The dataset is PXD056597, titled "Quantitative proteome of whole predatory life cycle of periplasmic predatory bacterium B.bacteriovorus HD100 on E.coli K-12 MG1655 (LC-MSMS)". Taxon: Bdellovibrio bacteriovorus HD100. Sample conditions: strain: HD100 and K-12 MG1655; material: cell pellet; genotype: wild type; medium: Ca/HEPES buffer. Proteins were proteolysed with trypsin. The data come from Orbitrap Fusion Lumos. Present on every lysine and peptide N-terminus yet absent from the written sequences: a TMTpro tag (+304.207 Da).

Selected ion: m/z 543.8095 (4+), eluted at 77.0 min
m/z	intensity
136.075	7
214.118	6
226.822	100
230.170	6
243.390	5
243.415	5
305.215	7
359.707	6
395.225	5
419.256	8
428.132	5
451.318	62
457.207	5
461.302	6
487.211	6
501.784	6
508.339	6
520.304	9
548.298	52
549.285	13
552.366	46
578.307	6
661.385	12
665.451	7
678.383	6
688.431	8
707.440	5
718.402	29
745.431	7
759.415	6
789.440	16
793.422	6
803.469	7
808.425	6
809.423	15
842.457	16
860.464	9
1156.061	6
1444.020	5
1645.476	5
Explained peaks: y_1 at 451.318, b_3 at 548.298, y_2 at 552.366, b_5 at 718.402, b_6 at 789.440, b_4 at 661.385, a_3 at 520.304, b_2 at 419.256, intact tag at 305.215, immonium Y at 136.075, y_3 at 665.451, NV internal at 214.118
Top candidate: GGELGANVDIYNLTK (prob. 0.99)
PTMs: only the fixed ones; Calculated monoisotopic mass: 2171.2083 Da; Error: +0.3 ppm; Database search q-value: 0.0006; Protein match: DNA-directed RNA polymerase subunit beta (rpoB, Q6MJ09); Location: 763-777; Organism: Bdellovibrio bacteriovorus; Measured neutral mass: 2171.209 Da; Order taken from the database: G1-G2, N7-N12